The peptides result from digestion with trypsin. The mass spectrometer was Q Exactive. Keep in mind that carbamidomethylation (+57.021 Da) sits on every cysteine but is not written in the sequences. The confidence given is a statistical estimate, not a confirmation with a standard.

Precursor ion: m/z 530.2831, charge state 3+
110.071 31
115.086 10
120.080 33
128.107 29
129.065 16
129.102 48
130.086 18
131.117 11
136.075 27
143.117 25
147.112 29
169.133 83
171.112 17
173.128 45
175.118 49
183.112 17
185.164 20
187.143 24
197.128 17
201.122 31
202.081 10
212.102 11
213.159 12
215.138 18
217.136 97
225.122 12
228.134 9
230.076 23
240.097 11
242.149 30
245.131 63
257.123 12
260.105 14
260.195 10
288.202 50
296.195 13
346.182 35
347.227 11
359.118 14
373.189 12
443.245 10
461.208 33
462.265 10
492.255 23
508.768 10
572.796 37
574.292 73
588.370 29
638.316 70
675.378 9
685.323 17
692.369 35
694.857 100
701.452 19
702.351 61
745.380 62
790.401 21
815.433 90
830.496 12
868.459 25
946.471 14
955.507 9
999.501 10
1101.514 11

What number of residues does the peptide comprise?
13 residues.

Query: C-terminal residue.
R, arginine.

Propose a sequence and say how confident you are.
VTLMQMPSRQEIR
Match confidence: 99%

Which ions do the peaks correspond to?
a_2 173.128
y_1 175.118
b_2-H2O 183.112
b_2 201.122
y_2 288.202
b_3-H2O 296.195
internal LMQ 373.189
y_7^2+ 443.245
y_8^2+ 508.768
y_9^2+ 572.796
y_10^2+ 638.316
y_11^2+ 694.857
y_12^2+ 745.380
y_7-NH3 868.459
y_8-NH3 999.501